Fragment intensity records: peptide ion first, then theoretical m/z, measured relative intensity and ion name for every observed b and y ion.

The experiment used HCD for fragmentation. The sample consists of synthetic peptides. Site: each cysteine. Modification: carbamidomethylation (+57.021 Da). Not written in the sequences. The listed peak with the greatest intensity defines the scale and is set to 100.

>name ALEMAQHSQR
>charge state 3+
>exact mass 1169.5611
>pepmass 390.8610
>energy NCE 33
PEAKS
(175.119,47) (y1)
(185.128,31) (b2)
(264.138,30) (y4++)
(303.178,13) (y2)
(314.171,2) (b3)
(328.167,7) (y5++)
(363.686,26) (y6++)
(390.210,85) (y3)
(429.206,25) (y7++)
(493.727,16) (y8++)
(527.268,100) (y4)
(550.269,3) (y9++)
(655.327,32) (y5)
(726.364,62) (y6)
(857.405,11) (y7)

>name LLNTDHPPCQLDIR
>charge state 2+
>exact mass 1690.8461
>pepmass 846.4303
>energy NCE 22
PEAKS
(288.203,100) (y2)
(694.352,67) (b6)
(998.509,67) (y8)
(1404.658,67) (b12)

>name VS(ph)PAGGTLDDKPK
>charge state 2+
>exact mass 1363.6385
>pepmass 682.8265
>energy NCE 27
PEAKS
(244.166,24) (y2)
(267.074,12) (b2)
(372.261,12) (y3)
(435.164,4) (b4)
(465.748,2) (y9++)
(487.287,12) (y4)
(549.793,100) (y11++)
(602.314,6) (y5)
(633.292,10) (y12++)
(715.398,6) (y6)
(816.446,5) (y7)
(873.468,11) (y8)
(930.489,30) (y9)
(993.392,2) (b10)
(1001.526,16) (y10)
(1098.579,14) (y11)

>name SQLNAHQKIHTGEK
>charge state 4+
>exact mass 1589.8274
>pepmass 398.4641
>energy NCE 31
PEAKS
(147.113,62) (y1)
(216.098,86) (b2)
(217.616,3) (y4++)
(276.155,9) (y2)
(286.145,30) (y5++)
(329.182,5) (b3)
(333.177,43) (y3)
(342.687,12) (y6++)
(359.865,27) (y9+++)
(383.544,22) (y10+++)
(406.735,16) (y7++)
(421.558,43) (y11+++)
(434.225,100) (y4)
(439.234,4) (b12+++)
(454.241,9) (b8++)
(459.253,77) (y12+++)
(470.764,16) (y8++)
(539.294,96) (y9++)
(571.283,78) (y5)
(574.812,66) (y10++)
(631.834,81) (y11++)
(684.367,34) (y6)
(688.376,5) (y12++)
(812.462,23) (y7)
(940.521,22) (y8)

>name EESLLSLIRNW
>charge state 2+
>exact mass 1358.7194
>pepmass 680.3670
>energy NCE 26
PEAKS
(205.097,4) (y1)
(259.092,12) (b2)
(319.140,8) (y2)
(346.124,12) (b3)
(451.266,2) (y7++)
(459.209,12) (b4)
(475.241,28) (y3)
(572.293,9) (b5)
(588.325,32) (y4)
(659.325,3) (b6)
(701.409,25) (y5)
(772.409,4) (b7)
(788.441,100) (y6)
(885.493,2) (b8)
(901.525,49) (y7)
(1014.609,8) (y8)
(1041.594,9) (b9)
(1101.641,21) (y9)
(1155.637,4) (b10)

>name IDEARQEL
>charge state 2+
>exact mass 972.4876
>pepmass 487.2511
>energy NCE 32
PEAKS
(132.102,5) (y1)
(229.118,18) (b2)
(357.182,2) (b6++)
(358.161,2) (b3)
(545.304,6) (y4)
(585.299,3) (b5)
(616.341,27) (y5)
(713.358,3) (b6)
(745.384,56) (y6)
(842.400,12) (b7)
(860.411,100) (y7)

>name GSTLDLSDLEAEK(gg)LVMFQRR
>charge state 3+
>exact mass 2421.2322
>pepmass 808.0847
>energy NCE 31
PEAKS
(145.061,1) (b2)
(175.119,4) (y1)
(246.108,5) (b3)
(359.193,3) (b4)
(474.219,5) (b5)
(587.304,3) (b6)
(596.343,3) (y8++)
(660.864,1) (y9++)
(696.382,9) (y10++)
(760.904,10) (y11++)
(817.446,26) (y12++)
(874.959,22) (y13++)
(902.447,1) (b9)
(918.475,90) (y14++)
(975.017,50) (y15++)
(1032.531,100) (y16++)
(1089.073,22) (y17++)
(1139.597,5) (y18++)